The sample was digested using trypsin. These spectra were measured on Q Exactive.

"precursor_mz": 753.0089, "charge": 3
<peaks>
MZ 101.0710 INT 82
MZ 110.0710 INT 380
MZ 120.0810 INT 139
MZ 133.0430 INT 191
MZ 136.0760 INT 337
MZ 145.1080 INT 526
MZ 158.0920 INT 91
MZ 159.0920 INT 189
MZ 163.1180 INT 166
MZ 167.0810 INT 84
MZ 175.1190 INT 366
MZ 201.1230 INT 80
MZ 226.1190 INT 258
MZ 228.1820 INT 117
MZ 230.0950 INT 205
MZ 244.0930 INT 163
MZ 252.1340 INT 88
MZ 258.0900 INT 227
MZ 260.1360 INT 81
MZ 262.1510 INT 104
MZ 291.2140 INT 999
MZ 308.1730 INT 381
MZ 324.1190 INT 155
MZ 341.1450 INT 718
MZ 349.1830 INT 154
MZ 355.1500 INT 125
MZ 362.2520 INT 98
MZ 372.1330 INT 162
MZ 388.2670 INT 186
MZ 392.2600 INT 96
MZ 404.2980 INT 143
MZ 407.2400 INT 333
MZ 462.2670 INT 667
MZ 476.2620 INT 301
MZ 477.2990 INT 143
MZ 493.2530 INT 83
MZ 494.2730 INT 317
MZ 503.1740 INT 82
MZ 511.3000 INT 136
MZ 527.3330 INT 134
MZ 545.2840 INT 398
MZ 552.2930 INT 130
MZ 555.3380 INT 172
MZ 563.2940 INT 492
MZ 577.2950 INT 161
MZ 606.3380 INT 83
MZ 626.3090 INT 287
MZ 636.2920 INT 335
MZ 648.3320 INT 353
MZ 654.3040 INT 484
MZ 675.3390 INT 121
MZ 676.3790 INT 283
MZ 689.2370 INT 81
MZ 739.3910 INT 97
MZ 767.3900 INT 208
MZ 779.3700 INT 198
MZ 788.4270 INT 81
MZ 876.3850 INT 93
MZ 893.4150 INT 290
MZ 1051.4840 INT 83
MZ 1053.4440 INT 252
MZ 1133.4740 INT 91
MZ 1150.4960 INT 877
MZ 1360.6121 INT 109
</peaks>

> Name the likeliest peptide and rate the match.
1) (itraq4)-YVSC(cam)IPQDPC(cam)NMADLSSR [secure, 99%]

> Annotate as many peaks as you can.
imm. Q	101.0710
imm. C(cam)	133.0430
imm. Y	136.0760
intact tag	145.1080
y1-NH3	158.0920
y1	175.1190
int(LS)	201.1230
int(PQ)	226.1190
int(PC(cam)-CO)	230.0950
int(QD)	244.0930
int(PC(cam))	258.0900
y2	262.1510
b1	308.1730
int(PQD)	341.1450
y3	349.1830
int(PC(cam)N)	372.1330
b2	407.2400
y4	462.2670
b3-H2O	476.2620
b3	494.2730
int(PC(cam)NM)	503.1740
y5	577.2950
a4	626.3090
b4-H2O	636.2920
y6	648.3320
b4	654.3040
int(PC(cam)NMAD)	689.2370
a5	739.3910
b5	767.3900
y7	779.3700
y8-NH3	876.3850
y8	893.4150
y9	1053.4440
y10-NH3	1133.4740
y10	1150.4960

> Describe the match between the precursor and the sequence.
Error in ppm: -2.1 (calculated m/z 753.0104).

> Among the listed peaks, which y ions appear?
y1, y2, y3, y4, y5, y6, y7, y8, y9 and y10.

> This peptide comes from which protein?
Sperm-associated antigen 8 (Spag8, Q3V0Q6), residues 82 to 99.

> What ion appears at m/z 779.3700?
The signal at m/z 779.3700 is annotated y7: the last 7 residues (MADLSSR), charge 1+.